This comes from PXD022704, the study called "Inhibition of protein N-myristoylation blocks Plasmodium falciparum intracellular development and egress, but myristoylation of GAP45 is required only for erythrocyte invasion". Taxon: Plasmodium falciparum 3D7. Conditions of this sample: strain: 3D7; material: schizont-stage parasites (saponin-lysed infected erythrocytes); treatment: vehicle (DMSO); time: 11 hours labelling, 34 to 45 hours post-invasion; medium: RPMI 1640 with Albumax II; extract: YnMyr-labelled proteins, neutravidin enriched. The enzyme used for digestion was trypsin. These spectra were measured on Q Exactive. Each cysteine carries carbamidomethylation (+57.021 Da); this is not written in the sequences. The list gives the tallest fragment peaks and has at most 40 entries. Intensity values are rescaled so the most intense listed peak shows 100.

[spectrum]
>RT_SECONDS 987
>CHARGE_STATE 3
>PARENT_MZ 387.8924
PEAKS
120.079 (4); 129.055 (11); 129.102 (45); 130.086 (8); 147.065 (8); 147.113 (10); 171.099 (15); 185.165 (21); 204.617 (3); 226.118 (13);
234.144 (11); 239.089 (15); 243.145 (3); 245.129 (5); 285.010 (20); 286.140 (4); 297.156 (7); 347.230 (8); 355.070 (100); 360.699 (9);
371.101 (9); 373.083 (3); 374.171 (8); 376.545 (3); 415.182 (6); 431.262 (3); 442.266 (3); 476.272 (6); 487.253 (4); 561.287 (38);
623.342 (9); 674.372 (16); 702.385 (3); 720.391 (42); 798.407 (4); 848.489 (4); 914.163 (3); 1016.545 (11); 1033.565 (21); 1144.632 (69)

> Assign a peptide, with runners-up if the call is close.
KANKPFEISK (95%)

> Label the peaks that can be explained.
immonium F: 120.079
y1-H2O: 129.102
y1-NH3: 130.086
y1: 147.113
y2: 234.144
b3-NH3: 297.156
y3: 347.230
y6(2+): 360.699
int(PFE): 374.171
y4: 476.272
int(PFEI): 487.253
y5: 623.342
y6-H2O: 702.385
y6: 720.391
b7-NH3: 798.407
y7: 848.489
y9-NH3: 1016.545
y9: 1033.565

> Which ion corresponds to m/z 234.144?
The peak at m/z 234.144 is assigned to y2, which represents the last 2 residues (SK), charge 1+.